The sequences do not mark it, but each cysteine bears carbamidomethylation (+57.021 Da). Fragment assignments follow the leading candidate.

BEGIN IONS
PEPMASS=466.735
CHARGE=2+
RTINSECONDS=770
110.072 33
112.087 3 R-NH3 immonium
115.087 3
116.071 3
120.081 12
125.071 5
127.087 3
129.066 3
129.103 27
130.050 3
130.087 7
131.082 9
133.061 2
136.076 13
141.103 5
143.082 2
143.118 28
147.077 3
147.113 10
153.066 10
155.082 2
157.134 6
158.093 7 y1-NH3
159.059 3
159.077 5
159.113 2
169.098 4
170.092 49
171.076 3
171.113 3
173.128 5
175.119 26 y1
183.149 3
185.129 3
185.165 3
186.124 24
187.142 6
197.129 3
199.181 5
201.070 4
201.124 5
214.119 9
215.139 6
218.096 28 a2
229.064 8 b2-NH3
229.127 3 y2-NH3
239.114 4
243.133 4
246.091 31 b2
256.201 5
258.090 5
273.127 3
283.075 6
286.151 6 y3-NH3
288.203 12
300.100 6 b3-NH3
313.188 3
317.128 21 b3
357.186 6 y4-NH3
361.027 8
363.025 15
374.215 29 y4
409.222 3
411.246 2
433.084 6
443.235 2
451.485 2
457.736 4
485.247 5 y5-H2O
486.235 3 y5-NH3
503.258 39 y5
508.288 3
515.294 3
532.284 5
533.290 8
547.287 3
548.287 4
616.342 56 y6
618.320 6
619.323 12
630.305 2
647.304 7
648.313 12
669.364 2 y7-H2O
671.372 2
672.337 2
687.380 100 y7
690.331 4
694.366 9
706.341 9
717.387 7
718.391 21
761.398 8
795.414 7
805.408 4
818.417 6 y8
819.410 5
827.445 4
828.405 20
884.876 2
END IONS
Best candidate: NMAIEAGAR
Confidence: 99%
Mods: none
Elemental formula: C37H65N13O13S
Explained intensity: 40%
Bonds covered: 6 of 8
Residues the ladder does not order: A6-A8

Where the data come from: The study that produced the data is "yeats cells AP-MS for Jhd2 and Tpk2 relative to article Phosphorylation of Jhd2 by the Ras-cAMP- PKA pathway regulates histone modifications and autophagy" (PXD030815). Taxonomy: Saccharomyces cerevisiae. Recorded for this sample: material: affinity-purified protein complexes from cell lysate; medium: YPD rich medium; time: grown to OD600 1.0; extract: anti-FLAG or IgG bead affinity purification, on-bead trypsin digest. The proteins had been digested by trypsin. Run on Q Exactive HF, fragmented with HCD.